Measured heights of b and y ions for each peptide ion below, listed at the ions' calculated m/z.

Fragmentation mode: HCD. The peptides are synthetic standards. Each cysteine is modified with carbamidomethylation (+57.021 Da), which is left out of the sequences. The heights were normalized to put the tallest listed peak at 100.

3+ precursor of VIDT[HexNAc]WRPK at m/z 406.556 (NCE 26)
-----
(147.113 2.00) y1
(213.160 100.00) b2
(244.166 24.00) y2
(328.187 25.00) b3
(400.267 15.00) y3
(503.254 2.00) y6²⁺
(559.796 1.00) y7²⁺
(586.346 39.99) y4
-----

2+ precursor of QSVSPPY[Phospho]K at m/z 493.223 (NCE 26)
-----
(147.113 3.00) y1
(216.098 10.00) b2
(292.628 7.00) y4²⁺
(315.166 6.00) b3
(336.144 11.00) y5²⁺
(385.678 1.00) y6²⁺
(390.142 4.00) y2
(402.198 3.00) b4
(487.195 22.00) y3
(584.248 100.00) y4
(671.280 50.00) y5
(770.348 17.00) y6
(857.380 7.00) y7
-----

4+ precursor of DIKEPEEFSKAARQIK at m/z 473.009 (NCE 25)
-----
(229.118 14.28) b2
(350.214 14.28) y9³⁺
(393.228 14.28) y10³⁺
(451.283 21.42) y8²⁺
(468.593 28.56) y12³⁺
(486.256 14.28) b4
(524.817 35.72) y9²⁺
(554.305 100.00) y14³⁺
(589.338 35.72) y10²⁺
(702.386 14.28) y12²⁺
(712.351 7.14) b6
-----